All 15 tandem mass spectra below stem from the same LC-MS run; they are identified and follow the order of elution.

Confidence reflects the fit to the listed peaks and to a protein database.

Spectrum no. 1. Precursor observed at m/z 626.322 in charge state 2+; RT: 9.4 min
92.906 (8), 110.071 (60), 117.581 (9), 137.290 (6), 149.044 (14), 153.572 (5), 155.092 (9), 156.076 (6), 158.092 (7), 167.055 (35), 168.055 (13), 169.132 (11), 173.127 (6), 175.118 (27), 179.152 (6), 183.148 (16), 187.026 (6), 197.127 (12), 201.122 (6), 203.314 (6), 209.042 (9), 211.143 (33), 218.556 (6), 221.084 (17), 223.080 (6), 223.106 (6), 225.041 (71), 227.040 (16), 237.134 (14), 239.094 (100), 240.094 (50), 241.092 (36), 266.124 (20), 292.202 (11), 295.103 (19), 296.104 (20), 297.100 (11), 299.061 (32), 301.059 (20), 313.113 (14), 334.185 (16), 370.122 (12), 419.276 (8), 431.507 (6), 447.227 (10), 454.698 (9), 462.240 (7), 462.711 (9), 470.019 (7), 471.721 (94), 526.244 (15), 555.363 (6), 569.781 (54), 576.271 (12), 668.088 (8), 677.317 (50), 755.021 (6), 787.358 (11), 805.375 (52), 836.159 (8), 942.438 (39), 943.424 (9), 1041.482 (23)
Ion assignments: immonium H = 110.071, y1-NH3 = 158.092, y1 = 175.118, a2 = 183.148, b2 = 211.143, b3-H2O = 292.202, internal-PVH = 334.185, y4 = 447.227, internal-PVHQ = 462.240, y8-H2O++ = 462.711, y8++ = 471.721, y10++ = 569.781, y5 = 576.271, y6 = 677.317, y7-H2O = 787.358, y7 = 805.375, y8 = 942.438
Peptide candidates:
- IPVHQTEASNR (confidence 99%)
Modifications: none | Backbone bonds with an ion: 8 of 10 | Protein: RNA polymerase sigma factor (rpoD, A0A0K2G796) | Observed mass: 1250.629 Da

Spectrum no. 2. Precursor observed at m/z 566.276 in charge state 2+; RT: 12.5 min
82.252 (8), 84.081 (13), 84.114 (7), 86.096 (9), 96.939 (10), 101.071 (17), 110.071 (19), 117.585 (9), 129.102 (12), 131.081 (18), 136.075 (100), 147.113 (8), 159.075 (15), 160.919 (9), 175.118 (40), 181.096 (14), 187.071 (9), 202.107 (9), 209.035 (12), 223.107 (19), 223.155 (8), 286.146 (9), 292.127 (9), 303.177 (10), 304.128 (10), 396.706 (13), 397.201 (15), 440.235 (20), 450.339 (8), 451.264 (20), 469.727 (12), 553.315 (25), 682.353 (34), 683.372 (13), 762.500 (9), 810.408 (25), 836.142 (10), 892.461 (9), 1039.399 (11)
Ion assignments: immonium L/I = 86.096, immonium Q = 101.071, immonium H = 110.071, a2 = 131.081, immonium Y = 136.075, b2 = 159.075, y1 = 175.118, y2-NH3 = 286.146, internal-YQ = 292.127, y2 = 303.177, b3-H2O = 304.128, y6-H2O++ = 396.706, y6-NH3++ = 397.201, y3 = 440.235, y4 = 553.315, y5 = 682.353, y6 = 810.408
Peptide candidates:
- ASYQELHQR (confidence 99%)
Modifications: none | Backbone bonds with an ion: 7 of 8 | Protein: Uncharacterized protein (NITMOv2_4420, A0A0K2GIM0) | Observed mass: 1130.537 Da

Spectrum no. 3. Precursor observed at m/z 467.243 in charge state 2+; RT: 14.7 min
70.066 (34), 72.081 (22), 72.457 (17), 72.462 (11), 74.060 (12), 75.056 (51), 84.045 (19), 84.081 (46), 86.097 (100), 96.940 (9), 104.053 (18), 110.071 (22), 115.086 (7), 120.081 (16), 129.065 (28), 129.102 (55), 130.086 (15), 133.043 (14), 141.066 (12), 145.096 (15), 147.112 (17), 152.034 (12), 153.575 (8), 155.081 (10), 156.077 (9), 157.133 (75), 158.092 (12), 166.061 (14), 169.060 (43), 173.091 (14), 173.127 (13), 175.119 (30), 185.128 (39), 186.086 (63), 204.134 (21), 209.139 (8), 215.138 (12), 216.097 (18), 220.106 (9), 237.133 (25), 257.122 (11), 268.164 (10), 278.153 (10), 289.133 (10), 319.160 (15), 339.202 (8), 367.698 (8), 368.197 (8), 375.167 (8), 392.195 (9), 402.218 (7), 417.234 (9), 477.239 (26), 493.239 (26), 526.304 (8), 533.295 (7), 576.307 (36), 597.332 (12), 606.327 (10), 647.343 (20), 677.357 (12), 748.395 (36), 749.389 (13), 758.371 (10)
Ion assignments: immonium T = 74.060, immonium Q-NH3 = 84.045, immonium K-NH3 = 84.081, immonium L/I = 86.097, immonium M = 104.053, y1-H2O = 129.102, y1-NH3 = 130.086, y1 = 147.112, a2 = 158.092, b2-NH3 = 169.060, b2 = 186.086, b3 = 257.122, y2 = 278.153, y3-NH3 = 375.167, y3 = 392.195, y4 = 493.239, y5 = 606.327, y6 = 677.357, y7 = 748.395
Peptide candidates:
- GQAAITNMK (confidence 99%)
Modifications: none | Backbone bonds with an ion: 7 of 8 | Protein: YncE family protein (NITMOv2_4499, A0A0K2GIT7) | Observed mass: 932.471 Da

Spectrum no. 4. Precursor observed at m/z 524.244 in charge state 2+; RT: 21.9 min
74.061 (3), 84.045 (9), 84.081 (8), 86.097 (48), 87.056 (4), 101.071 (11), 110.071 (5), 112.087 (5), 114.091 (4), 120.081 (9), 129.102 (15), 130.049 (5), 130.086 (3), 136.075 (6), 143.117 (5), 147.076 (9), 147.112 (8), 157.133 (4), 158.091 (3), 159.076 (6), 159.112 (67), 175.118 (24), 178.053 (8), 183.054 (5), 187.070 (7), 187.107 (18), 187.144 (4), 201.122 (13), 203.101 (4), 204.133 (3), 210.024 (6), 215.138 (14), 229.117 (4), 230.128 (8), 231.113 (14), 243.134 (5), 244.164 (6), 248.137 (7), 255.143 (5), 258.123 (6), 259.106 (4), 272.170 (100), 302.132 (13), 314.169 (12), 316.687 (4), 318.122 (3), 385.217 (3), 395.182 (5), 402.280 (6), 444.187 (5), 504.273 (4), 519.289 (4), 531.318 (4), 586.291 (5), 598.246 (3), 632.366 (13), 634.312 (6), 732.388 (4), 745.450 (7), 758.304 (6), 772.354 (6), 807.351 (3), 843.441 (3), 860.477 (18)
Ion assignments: immonium Q-NH3 = 84.045, a1 = 101.071, immonium R-NH3 = 112.087, immonium F = 120.081, y1-NH3 = 158.091, y1 = 175.118, a2 = 248.137, y2-NH3 = 255.143, b2-H2O = 258.123, b2-NH3 = 259.106, y2 = 272.170, b4-H2O = 444.187, y5 = 586.291, b7-H2O = 758.304, y7 = 772.354
Peptide candidates:
- QFADAQDPR (confidence 98%)
Modifications: none | Backbone bonds with an ion: 4 of 8 | Protein: histidine kinase (NITMOv2_1523, A0A0K2GAI2) | Observed mass: 1046.473 Da

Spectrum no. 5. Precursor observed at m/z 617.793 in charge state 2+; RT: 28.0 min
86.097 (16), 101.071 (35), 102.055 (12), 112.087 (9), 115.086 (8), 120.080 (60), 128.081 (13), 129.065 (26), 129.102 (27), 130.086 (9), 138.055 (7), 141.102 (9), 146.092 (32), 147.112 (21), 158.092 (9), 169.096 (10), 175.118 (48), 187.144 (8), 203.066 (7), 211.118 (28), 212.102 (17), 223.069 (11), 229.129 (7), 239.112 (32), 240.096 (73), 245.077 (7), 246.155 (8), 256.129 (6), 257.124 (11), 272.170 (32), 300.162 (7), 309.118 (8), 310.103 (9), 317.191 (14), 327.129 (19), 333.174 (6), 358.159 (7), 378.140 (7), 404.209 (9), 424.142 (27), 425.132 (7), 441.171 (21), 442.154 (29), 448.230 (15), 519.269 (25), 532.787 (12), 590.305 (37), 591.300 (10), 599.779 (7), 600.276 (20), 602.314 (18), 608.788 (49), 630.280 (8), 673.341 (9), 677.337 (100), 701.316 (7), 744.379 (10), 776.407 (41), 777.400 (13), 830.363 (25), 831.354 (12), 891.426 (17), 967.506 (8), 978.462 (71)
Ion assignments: a1 = 101.071, immonium R-NH3 = 112.087, y1-NH3 = 158.092, y1 = 175.118, internal-SD = 203.066, a2 = 229.129, b2-H2O = 239.112, b2-NH3 = 240.096, y2 = 246.155, b2 = 257.124, y3-NH3 = 300.162, y3 = 317.191, b3-NH3 = 327.129, b4-H2O = 441.171, b4-NH3 = 442.154, y4 = 448.230, y5 = 519.269, y6 = 590.305, prec-H2O++ = 608.788, y7 = 677.337, y8 = 776.407, y9 = 891.426, y10 = 978.462
Peptide candidates:
- QQSDVSAAMAAR (confidence 99%)
Modifications: none | Backbone bonds with an ion: 10 of 11 | Protein: Tetratricopeptide repeat protein (NITMOv2_0142, A0A0K2G7J6) | Observed mass: 1233.571 Da
Likely co-fragmented peptide: SQREEAEFQAAPTAGEK (3+, m/z 616.96): y1 = 147.112, y3 = 333.174, y4 = 404.209, y6 = 602.314, b5 = 630.280, b6 = 701.316, b7 = 830.363

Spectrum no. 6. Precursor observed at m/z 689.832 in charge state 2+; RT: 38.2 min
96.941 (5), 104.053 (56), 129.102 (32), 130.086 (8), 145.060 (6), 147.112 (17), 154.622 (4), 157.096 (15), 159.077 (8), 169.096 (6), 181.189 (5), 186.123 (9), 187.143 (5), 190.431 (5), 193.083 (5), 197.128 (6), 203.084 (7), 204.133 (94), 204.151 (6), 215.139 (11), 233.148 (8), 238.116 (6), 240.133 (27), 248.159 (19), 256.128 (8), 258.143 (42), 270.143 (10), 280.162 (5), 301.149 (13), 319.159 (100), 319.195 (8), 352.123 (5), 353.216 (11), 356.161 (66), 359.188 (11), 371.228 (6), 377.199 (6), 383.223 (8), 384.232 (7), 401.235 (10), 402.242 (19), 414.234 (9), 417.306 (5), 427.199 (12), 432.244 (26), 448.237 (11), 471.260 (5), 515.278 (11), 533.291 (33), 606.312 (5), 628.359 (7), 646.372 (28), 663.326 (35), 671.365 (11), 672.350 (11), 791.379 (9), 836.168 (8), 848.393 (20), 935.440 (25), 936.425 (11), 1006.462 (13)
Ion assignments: immonium M = 104.053, y1-H2O = 129.102, y1-NH3 = 130.086, y1 = 147.112, y2 = 248.159, b3-NH3 = 356.161, y3-H2O = 359.188, y3 = 377.199, b4-NH3 = 427.199, y4 = 448.237, y6 = 606.312, y7 = 663.326, y8 = 791.379, y9 = 848.393, y10 = 935.440, y11 = 1006.462
Peptide candidates:
- QLMASGQGGTAETK (confidence 99%)
Modifications: none | Backbone bonds with an ion: 10 of 13 | Protein: RNA polymerase, sigma-54 (Sigma N) factor (rpoN, A0A0K2G9L8) | Observed mass: 1377.649 Da

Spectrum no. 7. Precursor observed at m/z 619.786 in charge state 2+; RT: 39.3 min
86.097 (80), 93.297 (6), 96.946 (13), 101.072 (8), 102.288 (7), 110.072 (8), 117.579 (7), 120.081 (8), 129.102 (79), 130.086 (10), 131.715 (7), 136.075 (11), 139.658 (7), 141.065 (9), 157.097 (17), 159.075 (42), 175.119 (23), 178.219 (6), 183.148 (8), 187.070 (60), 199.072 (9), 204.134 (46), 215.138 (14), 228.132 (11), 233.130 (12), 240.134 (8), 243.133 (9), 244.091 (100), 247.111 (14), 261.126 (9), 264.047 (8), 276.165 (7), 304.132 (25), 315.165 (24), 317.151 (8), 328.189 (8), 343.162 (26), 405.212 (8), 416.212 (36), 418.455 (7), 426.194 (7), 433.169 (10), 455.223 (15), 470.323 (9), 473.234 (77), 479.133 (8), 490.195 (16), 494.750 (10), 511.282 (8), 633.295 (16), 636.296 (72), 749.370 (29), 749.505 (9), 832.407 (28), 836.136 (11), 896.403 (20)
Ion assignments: immonium L/I = 86.097, y1-H2O = 129.102, y1-NH3 = 130.086, immonium Y = 136.075, internal-GV = 157.097, a2 = 159.075, b2 = 187.070, y2 = 204.134, internal-AGV = 228.132, internal-M(ox)I-CO = 233.130, b3 = 244.091, internal-VM(ox) = 247.111, internal-M(ox)I = 261.126, internal-GVM(ox) = 304.132, a4 = 315.165, b4 = 343.162, y4 = 416.212, b5-CH4SO = 426.194, internal-YGPD = 433.169, y5-H2O = 455.223, y5 = 473.234, b5 = 490.195, y6 = 636.296, y7 = 749.370, y8 = 896.403
Peptide candidates:
- DAGVM(ox)IYGPDGK (confidence 99%)
Modifications: oxidation on M5 | Backbone bonds with an ion: 8 of 11 | Protein: Lipoprotein (NITMOv2_1899, A0A0K2GBS1) | Observed mass: 1237.557 Da

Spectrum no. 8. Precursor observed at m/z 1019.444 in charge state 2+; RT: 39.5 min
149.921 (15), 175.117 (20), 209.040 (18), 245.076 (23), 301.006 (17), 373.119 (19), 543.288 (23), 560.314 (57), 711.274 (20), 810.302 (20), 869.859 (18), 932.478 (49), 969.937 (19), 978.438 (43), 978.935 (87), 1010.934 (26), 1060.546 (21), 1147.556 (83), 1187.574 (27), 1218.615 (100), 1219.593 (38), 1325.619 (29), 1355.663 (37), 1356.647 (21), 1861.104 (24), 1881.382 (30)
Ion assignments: y1 = 175.117, internal-DE = 245.076, b3-H2O = 373.119, y5-NH3 = 543.288, y5 = 560.314, y9 = 932.478, prec-NH3++ = 1010.934, y10 = 1060.546, y11 = 1147.556, y12 = 1218.615, y13 = 1355.663
Peptide candidates:
- QM(ox)DEYHASQGSLDQSLGR (confidence 90%)
Modifications: oxidation on M2 | Backbone bonds with an ion: 7 of 17 | Protein: Small ribosomal subunit protein bS1 (rpsA, A0A0K2G782) | Observed mass: 2036.873 Da

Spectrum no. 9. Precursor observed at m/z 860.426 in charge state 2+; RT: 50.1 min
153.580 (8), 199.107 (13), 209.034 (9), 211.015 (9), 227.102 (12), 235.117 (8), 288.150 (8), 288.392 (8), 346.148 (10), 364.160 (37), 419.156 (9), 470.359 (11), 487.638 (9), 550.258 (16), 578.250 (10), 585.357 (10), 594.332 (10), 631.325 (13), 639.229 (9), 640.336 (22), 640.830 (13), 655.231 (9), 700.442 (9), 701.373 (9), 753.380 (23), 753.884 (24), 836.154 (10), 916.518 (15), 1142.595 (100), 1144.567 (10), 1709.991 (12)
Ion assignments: internal-PT = 199.107, internal-PE = 227.102, internal-HP = 235.117, internal-PEH-H2O = 346.148, internal-PEH = 364.160, a5 = 550.258, b5 = 578.250, y11-H2O++ = 631.325, y11++ = 640.336, y6 = 700.442, y13++ = 753.380, y13++ isotope = 753.884, y8 = 916.518, y10 = 1142.595
Peptide candidates:
- VDPEHPESETLPTLR (confidence 90%)
Modifications: none | Backbone bonds with an ion: 5 of 14 | Protein: NADH-quinone oxidoreductase subunit D (nuoD, A0A0K2G6W7) | Observed mass: 1718.837 Da

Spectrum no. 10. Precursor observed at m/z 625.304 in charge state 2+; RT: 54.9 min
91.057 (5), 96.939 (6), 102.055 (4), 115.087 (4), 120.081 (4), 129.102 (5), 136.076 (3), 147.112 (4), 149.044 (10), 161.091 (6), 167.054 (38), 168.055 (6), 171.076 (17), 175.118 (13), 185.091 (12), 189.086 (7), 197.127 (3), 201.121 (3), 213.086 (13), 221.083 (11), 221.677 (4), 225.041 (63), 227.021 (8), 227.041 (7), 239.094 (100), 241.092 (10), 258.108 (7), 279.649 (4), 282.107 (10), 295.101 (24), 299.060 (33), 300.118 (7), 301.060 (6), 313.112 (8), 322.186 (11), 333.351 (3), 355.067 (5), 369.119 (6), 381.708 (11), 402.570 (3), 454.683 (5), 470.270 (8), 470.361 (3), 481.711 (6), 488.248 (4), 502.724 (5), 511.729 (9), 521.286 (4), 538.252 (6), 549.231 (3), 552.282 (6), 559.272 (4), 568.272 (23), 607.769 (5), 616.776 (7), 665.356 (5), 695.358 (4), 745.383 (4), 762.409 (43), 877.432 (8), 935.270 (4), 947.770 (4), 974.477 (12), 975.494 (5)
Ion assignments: immonium E = 102.055, immonium F = 120.081, a2 = 161.091, b2-H2O = 171.076, y1 = 175.118, b2 = 189.086, b3-H2O = 258.108, internal-SPD-H2O = 282.107, internal-SPD = 300.118, y2 = 322.186, y6++ = 381.708, y5 = 665.356, y6-NH3 = 745.383, y6 = 762.409, y7 = 877.432, y8 = 974.477
Peptide candidates:
- TSSPDPLTEFR (confidence 99%)
Modifications: none | Backbone bonds with an ion: 7 of 10 | Protein: Uncharacterized protein (NITMOv2_0261, A0A0K2G6Z1) | Observed mass: 1248.593 Da

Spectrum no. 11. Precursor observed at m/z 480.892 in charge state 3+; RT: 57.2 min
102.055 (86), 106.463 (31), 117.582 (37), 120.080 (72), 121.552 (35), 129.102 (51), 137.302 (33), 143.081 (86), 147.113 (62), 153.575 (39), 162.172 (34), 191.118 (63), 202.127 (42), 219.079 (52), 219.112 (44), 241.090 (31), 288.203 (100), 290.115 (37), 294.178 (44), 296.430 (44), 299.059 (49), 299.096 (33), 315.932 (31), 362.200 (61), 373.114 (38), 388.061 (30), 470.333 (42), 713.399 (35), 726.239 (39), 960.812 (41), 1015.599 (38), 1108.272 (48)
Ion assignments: immonium E = 102.055, immonium F = 120.080, y1-H2O = 129.102, y1 = 147.113, b2 = 219.079, b3 = 290.115, y3 = 362.200
Peptide candidates:
- SMAFEAIEAESQK (confidence 90%)
Modifications: none | Backbone bonds with an ion: 4 of 12 | Protein: Translation initiation factor IF-2 (infB, A0A0K2GJQ7) | Observed mass: 1439.654 Da

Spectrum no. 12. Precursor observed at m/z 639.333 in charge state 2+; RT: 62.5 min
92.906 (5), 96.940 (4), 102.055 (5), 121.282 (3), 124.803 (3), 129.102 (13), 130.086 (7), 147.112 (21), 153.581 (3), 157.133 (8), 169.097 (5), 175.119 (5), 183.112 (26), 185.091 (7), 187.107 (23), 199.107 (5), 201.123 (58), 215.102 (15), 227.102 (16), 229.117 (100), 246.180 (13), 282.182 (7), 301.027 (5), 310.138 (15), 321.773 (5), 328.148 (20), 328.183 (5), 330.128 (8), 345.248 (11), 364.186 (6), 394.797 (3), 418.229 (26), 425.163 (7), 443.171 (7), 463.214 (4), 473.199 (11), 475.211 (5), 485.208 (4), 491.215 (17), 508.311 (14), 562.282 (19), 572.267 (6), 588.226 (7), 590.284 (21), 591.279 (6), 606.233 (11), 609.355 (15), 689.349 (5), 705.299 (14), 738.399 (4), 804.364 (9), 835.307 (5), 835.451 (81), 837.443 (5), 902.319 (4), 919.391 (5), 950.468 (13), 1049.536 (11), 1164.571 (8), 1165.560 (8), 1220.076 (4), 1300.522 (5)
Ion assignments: immonium E = 102.055, y1-H2O = 129.102, y1-NH3 = 130.086, y1 = 147.112, internal-DV-CO = 187.107, internal-PE-CO = 199.107, a2 = 201.123, internal-DV = 215.102, internal-PE = 227.102, b2 = 229.117, y2 = 246.180, internal-PET-H2O = 310.138, internal-PET = 328.148, b3 = 328.183, internal-DVD = 330.128, y3 = 345.248, internal-TYV = 364.186, y7++ = 418.229, internal-DPET = 443.171, y4 = 508.311, y5 = 609.355, internal-PETYVV = 689.349, y6 = 738.399, y7 = 835.451, y8 = 950.468, y9 = 1049.536, y10 = 1164.571
Peptide candidates:
- IDVDPETYVVK (confidence 99%)
Modifications: none | Backbone bonds with an ion: 10 of 10 | Protein: Urease subunit alpha (ureC, A0A0K2G9Q9) | Observed mass: 1276.651 Da

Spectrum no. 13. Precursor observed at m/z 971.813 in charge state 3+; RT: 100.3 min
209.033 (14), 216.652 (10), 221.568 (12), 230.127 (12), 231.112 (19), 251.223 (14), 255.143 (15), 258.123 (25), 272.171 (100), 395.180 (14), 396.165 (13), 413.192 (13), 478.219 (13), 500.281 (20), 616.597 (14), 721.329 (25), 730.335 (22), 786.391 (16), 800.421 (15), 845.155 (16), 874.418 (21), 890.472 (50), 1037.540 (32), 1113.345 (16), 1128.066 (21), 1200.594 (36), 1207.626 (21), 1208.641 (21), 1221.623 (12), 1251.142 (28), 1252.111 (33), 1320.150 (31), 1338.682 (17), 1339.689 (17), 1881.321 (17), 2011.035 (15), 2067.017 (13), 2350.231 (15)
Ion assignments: y2-NH3 = 255.143, b2-H2O = 258.123, y2 = 272.171, b3-H2O = 395.180, b3-NH3 = 396.165, b3 = 413.192, y4 = 500.281, b6-H2O = 730.335, y8 = 890.472, y9 = 1037.540, y21++ = 1200.594, y12 = 1338.682, y12 isotope = 1339.689
Peptide candidates:
- QFHTFSNDRELTVMGLFGSFVVEPR (confidence 90%)
Modifications: none | Backbone bonds with an ion: 7 of 24 | Protein: Plastocyanin-like domain-containing protein (NITMOv2_3660, A0A0K2GHG0) | Observed mass: 2912.417 Da

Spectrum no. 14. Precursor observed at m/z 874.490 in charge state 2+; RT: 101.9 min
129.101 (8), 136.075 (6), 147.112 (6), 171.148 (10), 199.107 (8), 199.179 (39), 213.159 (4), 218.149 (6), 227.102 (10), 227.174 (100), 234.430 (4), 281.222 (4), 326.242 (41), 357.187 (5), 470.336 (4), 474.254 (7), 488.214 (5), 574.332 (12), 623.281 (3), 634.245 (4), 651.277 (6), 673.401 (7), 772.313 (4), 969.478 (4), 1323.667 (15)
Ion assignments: y1-H2O = 129.101, immonium Y = 136.075, y1 = 147.112, internal-PE-CO = 199.107, a2 = 199.179, internal-IV = 213.159, y2 = 218.149, internal-PE = 227.102, b2 = 227.174, b3 = 326.242, internal-GWL = 357.187, internal-PEFN = 488.214, y5 = 574.332, internal-PEFNY = 651.277, y6 = 673.401, y11 = 1323.667
Peptide candidates:
- LIVVPEFNYVGWLAK (confidence 99%)
Modifications: none | Backbone bonds with an ion: 7 of 14 | Protein: Pyruvate:ferredoxin oxidoreductase alpha subunit (forA, A0A0K2G835) | Observed mass: 1746.965 Da

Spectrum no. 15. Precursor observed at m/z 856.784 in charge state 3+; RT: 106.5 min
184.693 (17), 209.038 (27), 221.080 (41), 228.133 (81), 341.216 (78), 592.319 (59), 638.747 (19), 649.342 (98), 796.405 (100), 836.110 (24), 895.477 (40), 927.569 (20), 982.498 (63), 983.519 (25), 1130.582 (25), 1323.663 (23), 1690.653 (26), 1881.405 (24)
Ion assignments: b2 = 228.133, b3 = 341.216, y5 = 592.319, y6 = 649.342, y7 = 796.405, y8 = 895.477, y9 = 982.498, b14-NH3 = 1323.663
Peptide candidates:
- LNLIGVDIGGATTDVFSVFGGVFNR (confidence 90%)
Modifications: none | Backbone bonds with an ion: 7 of 24 | Protein: Methylaspartate mutase (NITMOv2_3302, A0A0K2GFF6) | Observed mass: 2567.330 Da

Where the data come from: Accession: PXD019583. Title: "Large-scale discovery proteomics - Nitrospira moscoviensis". Taxon: Nitrospira moscoviensis. The sample was digested using trypsin. The mass spectrometer used for acquisition was Q Exactive.